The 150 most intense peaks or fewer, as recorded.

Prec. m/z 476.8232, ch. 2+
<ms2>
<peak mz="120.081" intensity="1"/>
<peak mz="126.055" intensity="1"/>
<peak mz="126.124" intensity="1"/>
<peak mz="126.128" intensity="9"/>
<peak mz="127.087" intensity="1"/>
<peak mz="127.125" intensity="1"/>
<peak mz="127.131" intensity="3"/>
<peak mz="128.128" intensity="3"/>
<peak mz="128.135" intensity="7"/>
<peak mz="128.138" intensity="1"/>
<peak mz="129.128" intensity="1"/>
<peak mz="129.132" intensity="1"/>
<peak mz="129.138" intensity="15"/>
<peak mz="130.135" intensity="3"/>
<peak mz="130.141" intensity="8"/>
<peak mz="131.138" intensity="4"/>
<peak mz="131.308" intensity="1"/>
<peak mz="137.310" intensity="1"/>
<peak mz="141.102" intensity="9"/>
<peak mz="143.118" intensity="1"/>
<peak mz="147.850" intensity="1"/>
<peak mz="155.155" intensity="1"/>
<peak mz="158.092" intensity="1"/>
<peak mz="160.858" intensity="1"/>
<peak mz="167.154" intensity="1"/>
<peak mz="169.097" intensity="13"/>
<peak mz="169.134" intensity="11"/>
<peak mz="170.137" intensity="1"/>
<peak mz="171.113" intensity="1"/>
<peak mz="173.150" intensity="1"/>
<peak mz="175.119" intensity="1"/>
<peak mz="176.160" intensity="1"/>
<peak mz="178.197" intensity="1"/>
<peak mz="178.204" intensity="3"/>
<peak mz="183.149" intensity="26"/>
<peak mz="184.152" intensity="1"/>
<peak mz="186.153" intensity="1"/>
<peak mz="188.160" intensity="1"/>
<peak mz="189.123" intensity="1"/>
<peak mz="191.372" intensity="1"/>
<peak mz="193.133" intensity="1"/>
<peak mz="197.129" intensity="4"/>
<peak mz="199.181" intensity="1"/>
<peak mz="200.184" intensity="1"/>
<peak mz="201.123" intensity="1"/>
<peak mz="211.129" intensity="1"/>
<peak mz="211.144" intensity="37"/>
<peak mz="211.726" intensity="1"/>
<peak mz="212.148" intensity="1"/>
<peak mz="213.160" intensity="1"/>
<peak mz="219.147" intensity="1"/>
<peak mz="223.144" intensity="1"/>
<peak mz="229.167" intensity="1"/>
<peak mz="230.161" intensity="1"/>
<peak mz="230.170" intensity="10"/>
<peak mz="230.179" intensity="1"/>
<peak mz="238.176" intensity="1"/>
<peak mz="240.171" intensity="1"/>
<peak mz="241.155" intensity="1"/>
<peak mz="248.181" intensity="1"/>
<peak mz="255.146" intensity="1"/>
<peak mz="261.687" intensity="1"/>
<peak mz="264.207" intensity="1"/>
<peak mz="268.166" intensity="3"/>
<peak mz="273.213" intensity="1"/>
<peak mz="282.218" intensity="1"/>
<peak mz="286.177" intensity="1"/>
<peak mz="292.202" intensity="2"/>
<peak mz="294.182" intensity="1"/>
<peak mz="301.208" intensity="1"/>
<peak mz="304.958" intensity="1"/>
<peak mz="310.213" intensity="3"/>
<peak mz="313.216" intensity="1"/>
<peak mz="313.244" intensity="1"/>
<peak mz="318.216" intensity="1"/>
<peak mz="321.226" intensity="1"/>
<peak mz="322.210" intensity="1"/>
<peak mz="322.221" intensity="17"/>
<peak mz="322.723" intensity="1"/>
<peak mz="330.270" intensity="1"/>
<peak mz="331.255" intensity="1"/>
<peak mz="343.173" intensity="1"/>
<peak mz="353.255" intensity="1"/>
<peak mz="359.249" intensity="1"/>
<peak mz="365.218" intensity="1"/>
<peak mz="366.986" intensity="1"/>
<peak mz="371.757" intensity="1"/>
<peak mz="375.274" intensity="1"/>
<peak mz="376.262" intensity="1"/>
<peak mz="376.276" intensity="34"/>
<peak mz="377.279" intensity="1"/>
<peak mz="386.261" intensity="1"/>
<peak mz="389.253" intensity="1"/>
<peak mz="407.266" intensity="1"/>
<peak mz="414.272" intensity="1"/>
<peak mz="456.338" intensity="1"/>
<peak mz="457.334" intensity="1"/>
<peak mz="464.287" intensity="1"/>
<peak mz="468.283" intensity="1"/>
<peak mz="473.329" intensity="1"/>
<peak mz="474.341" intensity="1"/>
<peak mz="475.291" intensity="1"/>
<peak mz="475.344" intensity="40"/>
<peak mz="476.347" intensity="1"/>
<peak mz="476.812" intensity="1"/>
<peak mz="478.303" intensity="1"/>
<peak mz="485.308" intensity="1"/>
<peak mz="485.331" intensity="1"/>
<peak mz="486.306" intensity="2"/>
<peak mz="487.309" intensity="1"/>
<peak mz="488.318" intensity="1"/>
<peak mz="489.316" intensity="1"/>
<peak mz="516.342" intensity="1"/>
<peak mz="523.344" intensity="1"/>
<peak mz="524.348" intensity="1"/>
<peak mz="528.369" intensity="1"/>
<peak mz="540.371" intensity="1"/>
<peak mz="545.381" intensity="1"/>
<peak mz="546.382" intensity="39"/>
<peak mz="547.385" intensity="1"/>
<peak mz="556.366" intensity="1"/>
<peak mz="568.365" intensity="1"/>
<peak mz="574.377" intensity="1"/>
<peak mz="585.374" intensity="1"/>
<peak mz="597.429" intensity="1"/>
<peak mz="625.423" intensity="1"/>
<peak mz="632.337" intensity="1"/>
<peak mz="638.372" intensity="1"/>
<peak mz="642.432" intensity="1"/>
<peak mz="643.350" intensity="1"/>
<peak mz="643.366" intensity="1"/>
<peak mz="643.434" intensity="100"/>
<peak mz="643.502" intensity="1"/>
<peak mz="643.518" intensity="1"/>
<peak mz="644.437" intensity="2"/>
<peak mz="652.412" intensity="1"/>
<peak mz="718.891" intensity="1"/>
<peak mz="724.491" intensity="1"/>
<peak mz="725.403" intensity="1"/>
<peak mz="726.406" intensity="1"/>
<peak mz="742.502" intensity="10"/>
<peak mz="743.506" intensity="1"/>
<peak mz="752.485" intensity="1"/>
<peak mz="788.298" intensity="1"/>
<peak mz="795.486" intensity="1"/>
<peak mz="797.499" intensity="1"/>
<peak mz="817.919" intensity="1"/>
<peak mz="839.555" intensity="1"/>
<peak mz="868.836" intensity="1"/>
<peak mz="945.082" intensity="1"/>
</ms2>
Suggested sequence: LPVPAVK(+229.16)
Chance of being right: 0.95
Elemental formula: C43[13C]4H82N9[15N]O10; Monoisotopic mass: 951.6320 Da; Precursor mass error: -0.2 ppm; Explained intensity: 83%; Backbone bonds with an ion: 5 of 6; Protein match: Carnitine O-palmitoyltransferase 1, liver isoform (Cpt1a, P97742); Stretches of unproven order: A5-V6
Annotation: tag reporter 126.124 | tag reporter 126.128 | tag reporter 127.125 | tag reporter 127.131 | tag reporter 128.128 | tag reporter 128.135 | tag reporter 128.138 | tag reporter 129.128 | tag reporter 129.132 | tag reporter 129.138 | tag reporter 130.135 | tag reporter 130.141 | tag reporter 131.138 | internal PA-CO 141.102 | internal AV-CO 143.118 | internal PA 169.097 | internal PV-CO 169.134 | internal PV-CO isotope 170.137 | internal AV 171.113 | a2 183.149 | a2 isotope 184.152 | b2-H2O 193.133 | internal PV 197.129 | b2 211.144 | b2 isotope 212.148 | tag ion 230.170 | internal VPA 268.166 | a3 282.218 | b3-H2O 292.202 | internal PVP 294.182 | b3 310.213 | y4(2+) 322.221 | y4(2+) isotope 322.723 | y1-NH3 359.249 | internal PVPA 365.218 | y5(2+) 371.757 | y1 376.276 | y1 isotope 377.279 | b4-H2O 389.253 | b4 407.266 | y2-H2O 457.334 | internal PVPAV 464.287 | y3-H2O 528.369 | y3 546.382 | y3 isotope 547.385 | y4-H2O 625.423 | y4 643.434 | y4 isotope 644.437 | y5 742.502 | y5 isotope 743.506 | y6 839.555

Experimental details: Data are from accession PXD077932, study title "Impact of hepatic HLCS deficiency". Sample from Mus musculus. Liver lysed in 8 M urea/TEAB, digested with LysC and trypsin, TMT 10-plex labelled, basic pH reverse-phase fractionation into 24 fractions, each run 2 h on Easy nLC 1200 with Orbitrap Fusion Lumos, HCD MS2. Digestion enzyme: trypsin. Fragmentation by HCD; spectra measured on Orbitrap Fusion Lumos.